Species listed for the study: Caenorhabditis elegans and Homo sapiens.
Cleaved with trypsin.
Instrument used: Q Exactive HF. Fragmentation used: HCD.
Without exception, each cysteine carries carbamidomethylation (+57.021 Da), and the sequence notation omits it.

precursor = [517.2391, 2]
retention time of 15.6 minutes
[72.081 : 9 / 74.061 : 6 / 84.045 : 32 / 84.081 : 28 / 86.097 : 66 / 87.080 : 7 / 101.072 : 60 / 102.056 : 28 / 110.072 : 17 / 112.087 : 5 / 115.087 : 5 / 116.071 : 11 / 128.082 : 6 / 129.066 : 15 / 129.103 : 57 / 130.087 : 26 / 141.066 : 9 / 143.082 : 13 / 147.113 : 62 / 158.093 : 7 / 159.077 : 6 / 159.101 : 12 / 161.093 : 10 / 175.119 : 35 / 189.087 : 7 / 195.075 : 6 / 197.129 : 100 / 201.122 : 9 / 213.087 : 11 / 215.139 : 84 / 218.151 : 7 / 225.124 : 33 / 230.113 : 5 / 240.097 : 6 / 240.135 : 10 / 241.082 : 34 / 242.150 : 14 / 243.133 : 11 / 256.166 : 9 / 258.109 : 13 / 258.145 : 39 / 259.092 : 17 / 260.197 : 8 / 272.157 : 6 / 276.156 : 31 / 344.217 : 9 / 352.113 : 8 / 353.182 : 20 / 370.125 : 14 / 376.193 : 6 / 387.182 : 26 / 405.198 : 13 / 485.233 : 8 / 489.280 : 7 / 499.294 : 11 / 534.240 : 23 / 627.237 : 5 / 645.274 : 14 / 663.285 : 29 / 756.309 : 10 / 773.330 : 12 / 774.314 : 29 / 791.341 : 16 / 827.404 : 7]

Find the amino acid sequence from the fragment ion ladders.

The precursor ion (m/z 517.2391, charge 2+) has a neutral mass of 1032.464 Da.

y series, C-terminal end first, starting from the mass of water plus a proton (19.018):
y1 147.113: +128.095 = K
y2 276.156: +129.043 = E
y3 405.198: +129.042 = E
y4 534.240: +129.042 = E
y5 663.285: +129.045 = E
y6 791.341: +128.056 = Q
Final y -> MH+: 242.13 = a gap that may be E + L/I, or K + N (this step gives no order)

Partial sequence: <gap 242.13>QEEEEK.

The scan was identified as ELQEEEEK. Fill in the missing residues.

EL weighs 242.127, for the gap of 242.13.
Total: 1032.461 Da calculated, 1032.464 Da from the precursor.

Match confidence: firm, 99%
Assignments: 84.045: imm. E-H2O, 84.081: imm. K-NH3, 86.097: imm. L/I, 101.072: imm. Q, 102.056: a1, 129.103: y1-H2O, 130.087: y1-NH3, 147.113: y1, 215.139: a2, 225.124: b2-H2O, 230.113: int QE-CO, 240.097: int QE-H2O, 241.082: int EE-H2O, 242.150: int LQ, 243.133: b2, 258.109: int QE, 258.145: y2-H2O, 259.092: int EE, 276.156: y2, 353.182: b3-H2O, 405.198: y3, 534.240: y4, 645.274: y5-H2O, 663.285: y5, 773.330: y6-H2O, 774.314: y6-NH3, 791.341: y6